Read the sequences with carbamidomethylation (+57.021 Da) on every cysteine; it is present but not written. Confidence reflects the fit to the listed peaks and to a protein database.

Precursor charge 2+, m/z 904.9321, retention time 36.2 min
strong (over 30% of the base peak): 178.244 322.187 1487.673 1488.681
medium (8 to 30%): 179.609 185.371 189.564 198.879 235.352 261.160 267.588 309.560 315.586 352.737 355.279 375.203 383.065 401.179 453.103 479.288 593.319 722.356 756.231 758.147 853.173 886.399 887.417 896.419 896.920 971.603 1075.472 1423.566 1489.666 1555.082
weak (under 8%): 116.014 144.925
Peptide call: LFNVENPSADERDFR - probable
Mods: none | Formula: C78H117N23O27 | Calculated monoisotopic mass: 1807.8489 Da | Explained intensity: 51% | Bond coverage: 5 of 14 | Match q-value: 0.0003 | Measured neutral mass: 1807.850 Da | Order taken from the database: L1-F2, V4-D10, R12-D13, F14-R15
Explained peaks: b2 (261.160); y2 (322.187); b3 (375.203); internal DER (401.179); y4 (593.319); y5 (722.356); precursor-NH3^2 (896.419); precursor-NH3^2 13C (896.920); y9-NH3 (1075.472); b13 (1487.673); b13 13C (1488.681)

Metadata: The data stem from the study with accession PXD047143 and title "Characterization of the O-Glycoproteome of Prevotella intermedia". Taxon: Prevotella intermedia ATCC 25611 = DSM 20706. Proteins were digested with trypsin. The mass spectrometer was Orbitrap Fusion Lumos.